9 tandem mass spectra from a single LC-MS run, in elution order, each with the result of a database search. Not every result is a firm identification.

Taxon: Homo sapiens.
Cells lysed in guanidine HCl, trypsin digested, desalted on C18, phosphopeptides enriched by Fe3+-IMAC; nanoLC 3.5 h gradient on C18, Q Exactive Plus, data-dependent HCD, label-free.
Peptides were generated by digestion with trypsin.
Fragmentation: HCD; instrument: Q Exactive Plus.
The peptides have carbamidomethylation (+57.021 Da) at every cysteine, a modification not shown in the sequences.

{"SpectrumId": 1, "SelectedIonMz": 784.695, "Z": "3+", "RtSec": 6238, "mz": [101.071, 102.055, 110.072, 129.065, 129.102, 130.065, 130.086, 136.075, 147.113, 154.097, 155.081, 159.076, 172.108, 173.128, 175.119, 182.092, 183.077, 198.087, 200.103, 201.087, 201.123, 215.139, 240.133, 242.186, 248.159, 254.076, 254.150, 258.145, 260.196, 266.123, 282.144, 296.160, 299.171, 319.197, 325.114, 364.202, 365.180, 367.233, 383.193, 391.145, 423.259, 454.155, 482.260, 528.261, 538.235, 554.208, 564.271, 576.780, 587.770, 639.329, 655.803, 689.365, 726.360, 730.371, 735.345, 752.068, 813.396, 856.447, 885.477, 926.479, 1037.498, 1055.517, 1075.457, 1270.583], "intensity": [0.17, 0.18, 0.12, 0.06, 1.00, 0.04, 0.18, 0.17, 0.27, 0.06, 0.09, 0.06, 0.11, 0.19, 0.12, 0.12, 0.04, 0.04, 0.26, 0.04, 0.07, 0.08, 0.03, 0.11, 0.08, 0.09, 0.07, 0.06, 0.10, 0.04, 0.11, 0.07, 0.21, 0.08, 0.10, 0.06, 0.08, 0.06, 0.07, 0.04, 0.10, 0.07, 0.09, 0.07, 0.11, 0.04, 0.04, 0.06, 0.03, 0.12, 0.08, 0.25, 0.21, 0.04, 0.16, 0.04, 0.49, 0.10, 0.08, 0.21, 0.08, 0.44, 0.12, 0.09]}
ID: LKKDNQESS(ph)DAELSSSEYIK at M+1
Confidence: likely, 70%
Next best: LKKDNQES(ph)SDAELSSSEYIK at M+1 [unlikely, 25%]
The site of the modification is ambiguous.
Measured neutral mass: 2351.063 Da (M+1 peak)
Peaks accounted for (best match): immonium Q = 101.071; immonium E = 102.055; y1-H2O = 129.102; y1-NH3 = 130.086; immonium Y = 136.075; y1 = 147.113; b2 = 242.186; y2 = 260.196; b6++ = 364.202; internal-SSSE = 391.145; y3 = 423.259; y9++ = 528.261; b10-H3PO4++ = 564.271; y5 = 639.329; y12-H3PO4++ = 655.803; y6 = 726.360; y7 = 813.396; b7 = 856.447; y8 = 926.479; y9-H2O = 1037.498; y9 = 1055.517

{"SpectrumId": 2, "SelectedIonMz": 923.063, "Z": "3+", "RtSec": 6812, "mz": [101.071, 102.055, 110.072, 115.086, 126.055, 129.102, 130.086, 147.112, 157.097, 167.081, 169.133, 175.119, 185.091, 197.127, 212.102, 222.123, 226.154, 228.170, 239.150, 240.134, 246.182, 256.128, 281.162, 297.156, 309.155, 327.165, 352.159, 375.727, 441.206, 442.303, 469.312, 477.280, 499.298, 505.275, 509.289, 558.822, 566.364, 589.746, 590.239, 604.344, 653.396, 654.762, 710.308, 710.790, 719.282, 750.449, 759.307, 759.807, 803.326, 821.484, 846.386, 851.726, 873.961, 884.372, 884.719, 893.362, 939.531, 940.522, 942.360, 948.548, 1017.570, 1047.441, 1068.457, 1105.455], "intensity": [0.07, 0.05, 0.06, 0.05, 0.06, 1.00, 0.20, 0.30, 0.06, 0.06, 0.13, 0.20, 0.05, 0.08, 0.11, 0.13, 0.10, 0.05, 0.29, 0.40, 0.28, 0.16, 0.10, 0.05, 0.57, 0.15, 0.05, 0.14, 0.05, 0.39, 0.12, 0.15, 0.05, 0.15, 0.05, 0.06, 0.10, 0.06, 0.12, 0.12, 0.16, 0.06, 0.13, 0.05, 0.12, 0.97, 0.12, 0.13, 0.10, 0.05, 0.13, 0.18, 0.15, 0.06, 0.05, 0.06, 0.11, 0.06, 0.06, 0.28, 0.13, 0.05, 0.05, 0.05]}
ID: QKSNS(ph)QSDSHDEEVS(ph)PTPPNPVVK at M+1
Confidence: unlikely, 30%
Next best: QKSNSQSDS(ph)HDEEVS(ph)PTPPNPVVK at M+1 [unlikely, 30%]; QKSNSQS(ph)DSHDEEVS(ph)PTPPNPVVK at M+1 [unlikely, 25%]
The site of the modification is ambiguous.
Measured neutral mass: 2766.167 Da (M+1 peak)
Peaks accounted for (best match): a1 = 101.071; immonium E = 102.055; immonium H = 110.072; y1-H2O = 129.102; y1-NH3 = 130.086; y1 = 147.112; internal-PV-CO = 169.133; internal-PV = 197.127; internal-PN = 212.102; y2-H2O = 228.170; b2-H2O = 239.150; b2-NH3 = 240.134; y2 = 246.182; internal-PPN = 309.155; b3-NH3 = 327.165; y7++ = 375.727; b4-NH3 = 441.206; y4 = 442.303; internal-PPNPV = 505.275; y10-H3PO4++ = 509.289; y11-H3PO4++ = 558.822; internal-PPNPVV = 604.344; y6 = 653.396; y7 = 750.449; y9 = 948.548; y10-H3PO4 = 1017.570

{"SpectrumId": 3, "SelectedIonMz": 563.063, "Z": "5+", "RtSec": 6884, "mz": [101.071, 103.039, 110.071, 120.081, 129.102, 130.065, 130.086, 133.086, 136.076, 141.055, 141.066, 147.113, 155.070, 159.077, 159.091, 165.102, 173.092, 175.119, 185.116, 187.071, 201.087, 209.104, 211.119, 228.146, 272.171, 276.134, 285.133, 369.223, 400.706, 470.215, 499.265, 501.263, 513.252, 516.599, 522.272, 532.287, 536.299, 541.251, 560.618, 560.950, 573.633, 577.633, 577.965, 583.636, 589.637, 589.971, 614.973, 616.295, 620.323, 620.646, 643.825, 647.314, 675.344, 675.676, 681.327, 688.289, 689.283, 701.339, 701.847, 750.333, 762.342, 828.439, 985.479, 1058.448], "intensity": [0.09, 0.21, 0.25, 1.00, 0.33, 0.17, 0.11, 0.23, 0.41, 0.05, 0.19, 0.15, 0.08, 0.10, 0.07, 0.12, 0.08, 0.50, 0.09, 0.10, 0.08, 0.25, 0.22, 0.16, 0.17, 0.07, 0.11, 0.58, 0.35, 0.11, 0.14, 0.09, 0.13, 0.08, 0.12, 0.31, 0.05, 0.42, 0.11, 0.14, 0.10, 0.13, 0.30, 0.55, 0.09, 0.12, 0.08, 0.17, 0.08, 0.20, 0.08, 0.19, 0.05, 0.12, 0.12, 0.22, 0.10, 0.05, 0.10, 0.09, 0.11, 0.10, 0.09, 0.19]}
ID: AHFNAM(ox)FQPSS(ph)PTRRPGFSPTSHR at M+2
Confidence: unlikely, 35%
Next best: AHFNAM(ox)FQPS(ph)SPTRRPGFSPTSHR at M+2 [unlikely, 10%]
The site of the modification is ambiguous.
Measured neutral mass: 2810.279 Da (M+2 peak)
Peaks accounted for (best match): immonium Q = 101.071; immonium H = 110.071; immonium F = 120.081; y1 = 175.119; b2 = 209.104; b4 = 470.215; y13+++ = 499.265; b5 = 541.251; y16+++ = 616.295; b6 = 688.289; y9 = 985.479

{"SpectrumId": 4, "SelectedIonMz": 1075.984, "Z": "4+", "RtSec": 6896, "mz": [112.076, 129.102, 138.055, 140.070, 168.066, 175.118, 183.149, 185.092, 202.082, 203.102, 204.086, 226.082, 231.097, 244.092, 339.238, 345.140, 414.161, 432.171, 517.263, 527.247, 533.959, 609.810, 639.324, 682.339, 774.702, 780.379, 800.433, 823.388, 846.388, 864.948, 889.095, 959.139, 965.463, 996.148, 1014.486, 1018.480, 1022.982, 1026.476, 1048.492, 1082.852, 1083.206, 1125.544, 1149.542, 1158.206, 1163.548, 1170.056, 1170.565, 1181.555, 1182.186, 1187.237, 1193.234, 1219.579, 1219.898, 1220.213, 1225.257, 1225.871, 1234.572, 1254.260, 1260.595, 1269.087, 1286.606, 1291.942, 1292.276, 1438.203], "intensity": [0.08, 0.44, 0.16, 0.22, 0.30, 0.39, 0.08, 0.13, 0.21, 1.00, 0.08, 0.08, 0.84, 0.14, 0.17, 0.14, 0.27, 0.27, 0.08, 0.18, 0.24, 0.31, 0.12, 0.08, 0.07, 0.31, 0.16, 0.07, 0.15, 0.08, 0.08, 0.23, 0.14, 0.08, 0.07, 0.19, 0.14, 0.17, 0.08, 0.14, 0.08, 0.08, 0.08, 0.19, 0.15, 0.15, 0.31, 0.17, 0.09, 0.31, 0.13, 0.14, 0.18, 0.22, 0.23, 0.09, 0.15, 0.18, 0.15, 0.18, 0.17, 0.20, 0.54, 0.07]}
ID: TENSLANENQQPIKS(ph)EPES(ph)EGEEPKRPPGICERPHR at M+1
Confidence: possible, 60%
Next best: TENSLANEN(deam)QQPIKS(ph)EPES(ph)EGEEPKRPPGICERPHR [unlikely, 10%]; TENSLAN(deam)ENQQPIKS(ph)EPES(ph)EGEEPKRPPGICERPHR [unlikely, 10%]
The 1 Da shift has two readings: isotope or deamidation.
Measured neutral mass: 4299.907 Da (M+1 peak)
Peaks accounted for (best match): y1 = 175.118; a2 = 203.102; b2 = 231.097; internal-PIK = 339.238; b3 = 345.140; b4-H2O = 414.161; b4 = 432.171; b5-H2O = 527.247; y13+++ = 533.959; y10++ = 609.810; y13++ = 800.433; y14++ = 864.948; y20-H3PO4++ = 1170.056; y20-H3PO4++ isotope = 1170.565

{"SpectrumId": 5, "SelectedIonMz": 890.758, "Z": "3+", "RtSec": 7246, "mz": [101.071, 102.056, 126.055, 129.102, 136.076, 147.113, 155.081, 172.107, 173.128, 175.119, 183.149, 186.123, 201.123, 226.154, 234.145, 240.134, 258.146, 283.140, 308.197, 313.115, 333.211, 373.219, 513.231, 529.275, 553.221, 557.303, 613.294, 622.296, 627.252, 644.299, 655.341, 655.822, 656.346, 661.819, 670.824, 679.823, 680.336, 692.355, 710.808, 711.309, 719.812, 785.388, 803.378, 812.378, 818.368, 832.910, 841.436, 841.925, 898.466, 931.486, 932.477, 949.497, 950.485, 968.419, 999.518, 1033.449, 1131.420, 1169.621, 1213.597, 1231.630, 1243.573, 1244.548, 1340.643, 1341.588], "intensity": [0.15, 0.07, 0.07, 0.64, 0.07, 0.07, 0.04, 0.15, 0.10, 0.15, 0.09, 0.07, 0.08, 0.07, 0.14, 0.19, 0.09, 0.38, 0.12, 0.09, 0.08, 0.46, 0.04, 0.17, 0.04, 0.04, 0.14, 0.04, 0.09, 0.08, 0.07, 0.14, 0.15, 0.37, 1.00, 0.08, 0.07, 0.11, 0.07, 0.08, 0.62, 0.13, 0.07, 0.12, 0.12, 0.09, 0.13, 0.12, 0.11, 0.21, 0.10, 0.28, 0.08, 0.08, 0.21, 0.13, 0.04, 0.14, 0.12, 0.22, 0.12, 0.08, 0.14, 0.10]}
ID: EKTGKEYIPGQPPLSQSSDSS(ph)PTR at M+1
Confidence: likely, 75%
Next best: EKTGKEYIPGQPPLSQSSDS(ph)SPTR at M+1 [unlikely, 10%]
The site of the modification is ambiguous.
Measured neutral mass: 2669.252 Da (M+1 peak)
Peaks accounted for (best match): immonium Q = 101.071; a1 = 102.056; immonium Y = 136.076; internal-PG = 155.081; internal-LS-CO = 173.128; y1 = 175.119; internal-GK = 186.123; internal-LS = 201.123; b2-H2O = 240.134; b2 = 258.146; internal-PGQ = 283.140; internal-PPL = 308.197; y3 = 373.219; y5-H3PO4 = 529.275; y12-H3PO4++ = 622.296; y5 = 627.252; y6-H3PO4 = 644.299; b6-H2O = 655.341; b6-H2O isotope = 656.346; y13-H3PO4++ = 670.824; y13-H2O++ = 710.808; y13-NH3++ = 711.309; y13++ = 719.812; y8-H3PO4 = 818.368; b8-H2O = 931.486; b8-NH3 = 932.477; b8 = 949.497; y10-H3PO4 = 1033.449; y10 = 1131.420; b11 = 1231.630; y13-H3PO4 = 1340.643

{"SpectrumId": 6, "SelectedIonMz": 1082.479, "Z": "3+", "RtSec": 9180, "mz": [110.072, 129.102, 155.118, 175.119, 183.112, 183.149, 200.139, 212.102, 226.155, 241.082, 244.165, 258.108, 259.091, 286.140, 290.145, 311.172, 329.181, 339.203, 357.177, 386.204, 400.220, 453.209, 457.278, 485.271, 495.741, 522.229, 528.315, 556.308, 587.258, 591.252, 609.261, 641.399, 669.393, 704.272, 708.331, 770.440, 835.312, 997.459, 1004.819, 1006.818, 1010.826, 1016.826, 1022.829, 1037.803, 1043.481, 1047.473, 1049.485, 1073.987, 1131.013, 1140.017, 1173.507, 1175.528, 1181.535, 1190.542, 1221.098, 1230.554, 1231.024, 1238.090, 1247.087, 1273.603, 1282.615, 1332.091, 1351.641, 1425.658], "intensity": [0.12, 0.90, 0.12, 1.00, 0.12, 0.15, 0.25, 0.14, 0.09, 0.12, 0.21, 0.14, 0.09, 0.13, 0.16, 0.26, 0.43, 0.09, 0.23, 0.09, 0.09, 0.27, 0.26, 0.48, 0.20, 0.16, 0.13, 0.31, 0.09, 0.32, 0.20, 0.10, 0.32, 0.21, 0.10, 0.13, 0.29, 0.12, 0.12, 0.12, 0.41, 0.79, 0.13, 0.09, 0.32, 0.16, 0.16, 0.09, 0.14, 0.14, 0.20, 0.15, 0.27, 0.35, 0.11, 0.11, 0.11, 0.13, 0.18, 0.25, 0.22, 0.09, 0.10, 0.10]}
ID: KAEGVALTNATGAVESTSQAGDRGS(ph)VSS(ph)YDR at M+1
Confidence: unlikely, 25%
Next best: KAEGVALTNATGAVESTS(ph)QAGDRGSVSS(ph)YDR at M+1 [unlikely, 20%]; KAEGVALTNATGAVES(ph)TSQAGDRGSVSS(ph)YDR at M+1 [unlikely, 15%]; KAEGVALTNAT(ph)GAVESTSQAGDRGSVSS(ph)YDR at M+1 [unlikely, 10%]
The site of the modification is ambiguous.
Measured neutral mass: 3244.415 Da (M+1 peak)
Peaks accounted for (best match): y1 = 175.119; b2-NH3 = 183.112; b2 = 200.139; internal-AEG = 258.108; internal-EGV = 286.140; y2 = 290.145; b3-H2O = 311.172; b3 = 329.181; internal-AEGV = 357.177; b4 = 386.204; internal-ALTN = 400.220; y3 = 453.209; a5 = 457.278; b5 = 485.271; y4-H3PO4 = 522.229; a6 = 528.315; b6 = 556.308; y5-H3PO4 = 609.261; a7 = 641.399; b7 = 669.393; y6-H3PO4 = 708.331; b8 = 770.440; prec-H3PO4+++ = 1049.485

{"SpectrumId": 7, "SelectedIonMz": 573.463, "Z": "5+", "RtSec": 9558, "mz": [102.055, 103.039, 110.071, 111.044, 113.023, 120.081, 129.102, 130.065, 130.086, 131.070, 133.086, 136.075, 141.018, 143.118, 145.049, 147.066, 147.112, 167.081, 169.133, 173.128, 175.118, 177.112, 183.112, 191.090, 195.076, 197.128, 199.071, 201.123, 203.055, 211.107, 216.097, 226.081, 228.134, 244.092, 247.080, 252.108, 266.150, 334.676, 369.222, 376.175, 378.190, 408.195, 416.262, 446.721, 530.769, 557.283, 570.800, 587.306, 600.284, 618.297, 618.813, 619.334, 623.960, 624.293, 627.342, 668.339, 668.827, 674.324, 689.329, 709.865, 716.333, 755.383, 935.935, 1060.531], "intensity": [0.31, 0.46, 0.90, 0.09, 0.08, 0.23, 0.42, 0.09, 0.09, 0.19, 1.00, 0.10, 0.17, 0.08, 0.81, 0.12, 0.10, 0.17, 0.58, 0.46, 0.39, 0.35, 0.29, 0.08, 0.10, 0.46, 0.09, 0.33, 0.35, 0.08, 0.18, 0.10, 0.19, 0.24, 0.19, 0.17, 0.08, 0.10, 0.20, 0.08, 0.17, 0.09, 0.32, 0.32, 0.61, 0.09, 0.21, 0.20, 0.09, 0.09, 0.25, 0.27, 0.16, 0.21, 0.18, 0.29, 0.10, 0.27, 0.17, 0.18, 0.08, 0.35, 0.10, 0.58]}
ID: LNECIS(ph)PVANEMNHLPAHSHDLQR at M+1
Confidence: likely, 80%
Next best: LNECIS(ph)PVAN(deam)EMNHLPAHSHDLQR [unlikely, 10%]; LNECIS(ph)PVANEMN(deam)HLPAHSHDLQR [unlikely, 5%]
The 1 Da shift has two readings: isotope or deamidation.
Measured neutral mass: 2862.279 Da (M+1 peak)
Peaks accounted for (best match): immonium E = 102.055; immonium H = 110.071; y1 = 175.118; b2-NH3 = 211.107; b2 = 228.134; y4++ = 266.150; y5++ = 334.676; y6++ = 378.190; y3 = 416.262; y7++ = 446.721; y9++ = 530.769; y10++ = 587.306; y15+++ = 600.284; y16+++ = 623.960; y16+++ isotope = 624.293; y5 = 668.339; y18+++ = 689.329; y6 = 755.383; y9 = 1060.531

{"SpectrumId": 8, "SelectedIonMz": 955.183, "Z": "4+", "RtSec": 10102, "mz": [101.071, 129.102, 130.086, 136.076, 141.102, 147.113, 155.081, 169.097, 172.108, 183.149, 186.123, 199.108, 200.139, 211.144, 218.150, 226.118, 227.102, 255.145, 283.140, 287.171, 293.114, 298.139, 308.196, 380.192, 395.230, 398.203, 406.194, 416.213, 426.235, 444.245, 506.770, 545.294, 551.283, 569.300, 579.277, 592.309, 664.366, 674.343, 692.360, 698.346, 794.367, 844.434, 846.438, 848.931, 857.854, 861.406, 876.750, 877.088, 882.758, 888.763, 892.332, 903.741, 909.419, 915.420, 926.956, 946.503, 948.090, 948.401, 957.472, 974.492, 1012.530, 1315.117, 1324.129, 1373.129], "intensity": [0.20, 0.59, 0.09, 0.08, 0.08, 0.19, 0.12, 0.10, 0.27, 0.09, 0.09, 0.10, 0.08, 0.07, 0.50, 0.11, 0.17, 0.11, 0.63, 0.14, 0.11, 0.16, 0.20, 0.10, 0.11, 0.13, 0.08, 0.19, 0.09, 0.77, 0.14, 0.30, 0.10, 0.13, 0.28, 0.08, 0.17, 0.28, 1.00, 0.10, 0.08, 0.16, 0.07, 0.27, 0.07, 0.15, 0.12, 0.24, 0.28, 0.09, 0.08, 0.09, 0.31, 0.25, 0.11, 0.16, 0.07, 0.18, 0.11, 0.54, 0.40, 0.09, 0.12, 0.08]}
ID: TGKEYIPGQPPLS(ph)QSSDSS(ph)PTRNSEPAGLETPEAK at M+2
Confidence: unlikely, 25%
Next best: TGKEYIPGQPPLSQS(ph)SDSS(ph)PTRNSEPAGLETPEAK at M+2 [unlikely, 25%]; TGKEYIPGQPPLSQSS(ph)DSS(ph)PTRNSEPAGLETPEAK at M+2 [unlikely, 15%]; TGKEYIPGQPPLS(ph)QSSDS(ph)SPTRNSEPAGLETPEAK at M+2 [unlikely, 5%]
The site of the modification is ambiguous.
Measured neutral mass: 3816.703 Da (M+2 peak)
Peaks accounted for (best match): immonium Q = 101.071; y1-H2O = 129.102; y1-NH3 = 130.086; immonium Y = 136.076; internal-PA-CO = 141.102; y1 = 147.113; internal-PG = 155.081; internal-PA = 169.097; internal-IP-CO = 183.149; internal-GK = 186.123; internal-PT = 199.108; y2-H2O = 200.139; internal-IP = 211.144; y2 = 218.150; internal-QP = 226.118; internal-EP = 227.102; internal-PGQ = 283.140; b3 = 287.171; internal-EY = 293.114; internal-EPA = 298.139; internal-PPL = 308.196; internal-PGQP = 380.192; b4-H2O = 398.203; internal-EYI = 406.194; b4 = 416.213; y4-H2O = 426.235; y4 = 444.245; y10++ = 506.770; y5 = 545.294; a5 = 551.283; b5 = 579.277; a6 = 664.366; b6 = 692.360; y8 = 844.434; b8 = 846.438; y16++ = 848.931; y18-H3PO4++ = 926.956; a9 = 946.503; b9-NH3 = 957.472; b9 = 974.492; y10 = 1012.530

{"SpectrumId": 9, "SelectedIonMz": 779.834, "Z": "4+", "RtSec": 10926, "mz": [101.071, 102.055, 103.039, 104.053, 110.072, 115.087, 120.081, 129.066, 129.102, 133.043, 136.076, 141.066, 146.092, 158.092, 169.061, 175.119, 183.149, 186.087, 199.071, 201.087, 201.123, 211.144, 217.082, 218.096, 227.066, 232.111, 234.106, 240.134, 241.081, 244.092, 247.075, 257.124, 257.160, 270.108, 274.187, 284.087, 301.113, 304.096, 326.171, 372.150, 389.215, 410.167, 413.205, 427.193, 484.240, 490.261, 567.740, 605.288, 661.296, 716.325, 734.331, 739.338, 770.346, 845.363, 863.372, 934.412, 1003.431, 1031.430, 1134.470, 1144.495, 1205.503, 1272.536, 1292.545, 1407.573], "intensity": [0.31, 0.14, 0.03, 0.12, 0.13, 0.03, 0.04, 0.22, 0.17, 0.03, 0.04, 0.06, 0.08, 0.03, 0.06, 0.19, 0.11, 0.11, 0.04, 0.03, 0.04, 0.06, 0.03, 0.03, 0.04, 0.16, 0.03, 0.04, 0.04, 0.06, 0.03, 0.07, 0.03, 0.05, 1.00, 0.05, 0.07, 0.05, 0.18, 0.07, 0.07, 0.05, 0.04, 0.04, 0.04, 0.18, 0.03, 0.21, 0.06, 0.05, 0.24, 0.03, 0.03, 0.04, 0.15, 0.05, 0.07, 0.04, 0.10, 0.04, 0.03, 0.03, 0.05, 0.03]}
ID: AGQDMGLEHGFEKPLDSAMS(ph)AEEDTDVR at M+1
Confidence: confident, 99%
Next best: n/a
Molecular formula: C125H196N35O52PS2 | Intensity explained: 78% | Cleavages seen: 12 of 27 | Measured neutral mass: 3115.307 Da (M+1 peak)
Peaks accounted for: a2 = 101.071; immonium E = 102.055; immonium M = 104.053; immonium H = 110.072; immonium F = 120.081; b2 = 129.066; y1-NH3 = 158.092; y1 = 175.119; internal-PL-CO = 183.149; internal-GQ = 186.087; internal-DT-H2O = 199.071; internal-AE = 201.087; internal-PL = 211.144; internal-DT = 217.082; internal-QD = 244.092; internal-DM = 247.075; b3 = 257.124; y2-NH3 = 257.160; y2 = 274.187; internal-GQD = 301.113; internal-DMG = 304.096; internal-PLD = 326.171; b4 = 372.150; y3 = 389.215; internal-PLDS = 413.205; internal-PLDSA = 484.240; y4 = 490.261; y10-H3PO4++ = 567.740; y5 = 605.288; y6-H2O = 716.325; y6 = 734.331; y7-H2O = 845.363; y7 = 863.372; y8 = 934.412; y9-H3PO4 = 1003.431; y10-H3PO4 = 1134.470; y11-H3PO4 = 1205.503; b12 = 1272.536; y12-H3PO4 = 1292.545; y13-H3PO4 = 1407.573